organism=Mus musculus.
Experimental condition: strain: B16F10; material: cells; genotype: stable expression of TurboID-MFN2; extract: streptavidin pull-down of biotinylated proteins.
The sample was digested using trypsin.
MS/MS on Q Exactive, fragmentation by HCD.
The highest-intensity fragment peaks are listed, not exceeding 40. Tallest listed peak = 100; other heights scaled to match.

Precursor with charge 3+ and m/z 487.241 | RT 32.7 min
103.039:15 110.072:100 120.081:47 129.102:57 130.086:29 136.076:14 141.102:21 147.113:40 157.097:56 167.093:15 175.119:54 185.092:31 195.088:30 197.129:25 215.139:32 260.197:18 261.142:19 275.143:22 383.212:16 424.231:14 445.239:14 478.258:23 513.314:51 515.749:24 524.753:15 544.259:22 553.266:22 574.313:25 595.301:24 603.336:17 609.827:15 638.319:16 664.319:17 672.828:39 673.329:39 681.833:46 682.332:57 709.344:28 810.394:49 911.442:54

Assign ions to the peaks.
y1 = 175.119, y4 = 595.301, y5 = 709.344, y6 = 810.394, y7 = 911.442, y8²⁺ = 524.753, y9²⁺ = 553.266, y11²⁺ = 638.319, y12²⁺ = 681.833, b2 = 185.092, b6²⁺ = 275.143, y8-H2O²⁺ = 515.749, y9-H2O²⁺ = 544.259, y12-H2O²⁺ = 672.828, a2 = 157.097, GH-CO internal = 167.093, GH internal = 195.088, immonium H = 110.072, immonium F = 120.081, y12-H2O²⁺ 13C = 673.329, y12²⁺ 13C = 682.332

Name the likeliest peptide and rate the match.
PSGIGHTTNC[Carbamidomethyl]FLR (secure)

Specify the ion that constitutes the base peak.
The ion immonium H accounts for m/z 110.072: the immonium ion of histidine.

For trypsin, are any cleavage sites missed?
No, none.

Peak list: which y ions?
y1, y4, y5, y6, y7, y8, y9, y11 and y12.

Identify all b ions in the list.
b2 and b6.